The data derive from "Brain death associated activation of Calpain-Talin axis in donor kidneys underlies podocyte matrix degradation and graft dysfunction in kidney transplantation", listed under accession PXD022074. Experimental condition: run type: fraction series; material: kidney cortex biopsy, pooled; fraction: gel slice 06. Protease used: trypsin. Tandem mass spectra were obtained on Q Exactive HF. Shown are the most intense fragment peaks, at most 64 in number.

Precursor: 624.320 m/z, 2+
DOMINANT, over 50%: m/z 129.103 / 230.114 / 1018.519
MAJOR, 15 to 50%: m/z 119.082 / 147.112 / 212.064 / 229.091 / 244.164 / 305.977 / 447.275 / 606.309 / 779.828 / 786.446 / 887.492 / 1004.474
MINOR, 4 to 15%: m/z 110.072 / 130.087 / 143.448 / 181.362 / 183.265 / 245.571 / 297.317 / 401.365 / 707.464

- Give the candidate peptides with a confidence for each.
  TQMTSAVREPK, 0.90

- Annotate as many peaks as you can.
  * 147.112 = y1+
* 244.164 = y2+
* 786.446 = y7+
* 887.492 = y8+
* 1018.519 = y9+
* 230.114 = b2+
* 1004.474 = b9+
* 129.103 = y1-H2O+
* 130.087 = y1-NH3+